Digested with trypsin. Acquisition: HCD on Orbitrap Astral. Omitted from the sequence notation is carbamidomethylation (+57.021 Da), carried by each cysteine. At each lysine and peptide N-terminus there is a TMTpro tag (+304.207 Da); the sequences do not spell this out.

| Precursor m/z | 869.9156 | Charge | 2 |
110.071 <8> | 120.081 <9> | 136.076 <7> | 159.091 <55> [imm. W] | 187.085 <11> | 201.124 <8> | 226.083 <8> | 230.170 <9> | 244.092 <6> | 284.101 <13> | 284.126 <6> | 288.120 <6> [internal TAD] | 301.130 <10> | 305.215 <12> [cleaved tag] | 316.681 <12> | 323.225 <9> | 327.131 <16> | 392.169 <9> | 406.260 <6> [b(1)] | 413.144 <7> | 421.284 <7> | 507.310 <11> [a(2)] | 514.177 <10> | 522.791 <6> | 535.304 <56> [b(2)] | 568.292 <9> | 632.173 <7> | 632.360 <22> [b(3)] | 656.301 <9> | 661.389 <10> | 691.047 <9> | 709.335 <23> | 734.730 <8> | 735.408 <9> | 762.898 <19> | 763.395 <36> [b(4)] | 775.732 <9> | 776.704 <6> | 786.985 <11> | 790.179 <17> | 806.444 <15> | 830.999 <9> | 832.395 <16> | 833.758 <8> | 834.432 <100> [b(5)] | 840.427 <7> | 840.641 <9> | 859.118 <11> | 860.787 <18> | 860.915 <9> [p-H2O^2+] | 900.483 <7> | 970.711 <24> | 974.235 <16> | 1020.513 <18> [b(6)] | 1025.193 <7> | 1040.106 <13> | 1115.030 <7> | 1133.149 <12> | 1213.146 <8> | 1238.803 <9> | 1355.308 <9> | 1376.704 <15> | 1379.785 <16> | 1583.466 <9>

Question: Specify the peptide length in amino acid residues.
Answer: A total of 13 residues.

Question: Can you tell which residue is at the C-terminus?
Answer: G = glycine.

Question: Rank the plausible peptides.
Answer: TEPMAWNETADLG
ID confidence: almost certain, 99%

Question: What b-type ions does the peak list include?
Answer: b1, b2, b3, b4, b5 and b6.

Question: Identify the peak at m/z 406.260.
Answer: The identity of the m/z 406.260 peak is b(1): the first residue (T), charge 1+.

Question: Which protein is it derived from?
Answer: Catenin beta-1 (CTNNB1, P35222), residues 685 to 697.